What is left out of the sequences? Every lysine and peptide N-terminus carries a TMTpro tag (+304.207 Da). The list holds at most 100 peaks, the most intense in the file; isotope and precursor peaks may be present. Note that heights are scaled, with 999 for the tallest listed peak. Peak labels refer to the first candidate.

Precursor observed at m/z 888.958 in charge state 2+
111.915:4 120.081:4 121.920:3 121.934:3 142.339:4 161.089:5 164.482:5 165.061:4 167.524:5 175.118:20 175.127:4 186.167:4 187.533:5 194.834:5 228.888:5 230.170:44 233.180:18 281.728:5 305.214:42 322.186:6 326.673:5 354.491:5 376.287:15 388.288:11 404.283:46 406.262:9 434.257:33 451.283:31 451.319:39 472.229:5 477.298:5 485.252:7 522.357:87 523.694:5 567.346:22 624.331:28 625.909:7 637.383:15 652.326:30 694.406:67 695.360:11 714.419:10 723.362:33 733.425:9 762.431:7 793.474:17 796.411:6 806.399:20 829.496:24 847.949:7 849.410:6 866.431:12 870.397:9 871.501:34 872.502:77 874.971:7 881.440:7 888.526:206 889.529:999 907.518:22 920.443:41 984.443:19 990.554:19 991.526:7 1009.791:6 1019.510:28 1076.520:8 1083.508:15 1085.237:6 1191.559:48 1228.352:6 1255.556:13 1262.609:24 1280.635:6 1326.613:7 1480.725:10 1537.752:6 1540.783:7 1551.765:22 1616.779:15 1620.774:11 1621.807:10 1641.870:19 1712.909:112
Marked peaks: 451.32 y1; 522.36 y2; 637.38 y3; 694.41 y4; 793.47 y5; 907.52 y6; 434.26 b1; 652.33 b2; 723.36 b3; 870.40 b4; 984.44 b5; 1083.51 b6; 1255.56 b8; 990.55 y7-CH4SO; 806.40 b4-CH4SO; 920.44 b5-CH4SO; 1019.51 b6-CH4SO; 1191.56 b8-CH4SO; 406.26 a1; 624.33 a2; 305.21 cleaved tag
Possible peptides:
1. EW[Dioxidation]AM[Oxidation]NVGDAK - 0.90
Modifications: dioxidation on W2 and oxidation on M4
Monoisotopic mass: 1775.9009 Da
Backbone bonds with an ion: 9 of 9
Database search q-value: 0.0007
Protein: Catechol O-methyltransferase (Comt, O88587)
Organism: Mus musculus
Observed mass: 1775.901 Da
Stretches of unproven order: none

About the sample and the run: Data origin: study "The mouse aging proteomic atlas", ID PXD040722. Material from Mus musculus was analysed. Sample details: strain: C57BL/6J; genotype: wild type; mixed in run: ages 6, 15, 24 and 30 months. Proteins were proteolysed with trypsin. Which instrument? Orbitrap Fusion Lumos.